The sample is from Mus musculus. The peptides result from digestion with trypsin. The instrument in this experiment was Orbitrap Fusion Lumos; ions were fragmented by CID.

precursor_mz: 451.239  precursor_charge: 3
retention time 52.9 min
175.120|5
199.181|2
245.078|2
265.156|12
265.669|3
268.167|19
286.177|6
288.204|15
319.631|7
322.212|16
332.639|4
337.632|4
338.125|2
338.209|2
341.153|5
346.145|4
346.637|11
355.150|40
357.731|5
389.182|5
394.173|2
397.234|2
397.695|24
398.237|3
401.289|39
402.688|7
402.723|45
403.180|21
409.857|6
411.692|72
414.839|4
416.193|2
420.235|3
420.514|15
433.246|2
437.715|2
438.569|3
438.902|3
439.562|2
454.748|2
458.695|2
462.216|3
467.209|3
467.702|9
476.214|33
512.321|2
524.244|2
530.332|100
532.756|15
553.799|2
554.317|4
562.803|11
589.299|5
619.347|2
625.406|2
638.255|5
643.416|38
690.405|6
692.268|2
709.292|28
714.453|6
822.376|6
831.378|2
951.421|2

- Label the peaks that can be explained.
  175.120 is y1; 245.078 is b2; 265.669 is y4++; 288.204 is y2; 319.631 is b5++; 322.212 is y5++; 346.145 is b6-H2O++; 346.637 is b6-NH3++; 355.150 is b6++; 357.731 is y6++; 401.289 is y3; 402.688 is b7-H2O++; 403.180 is b7-NH3++; 411.692 is b7++; 467.209 is b8-H2O++; 467.702 is b8-NH3++; 476.214 is b8++; 512.321 is y4-H2O; 524.244 is b9-NH3++; 530.332 is y4; 532.756 is b9++; 554.317 is y9++; 589.299 is b10++; 625.406 is y5-H2O; 638.255 is b5; 643.416 is y5; 692.268 is b6-NH3; 709.292 is b6; 714.453 is y6; 822.376 is b7; 951.421 is b8

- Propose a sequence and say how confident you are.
  DEHQQALELLR
Confidence in the match: secure, 99%

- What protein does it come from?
  Pericentrin (Pcnt, P48725), residues 735 to 745.

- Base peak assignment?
  m/z 530.332 corresponds to y4, i.e. the last 4 residues (ELLR), charge 1+.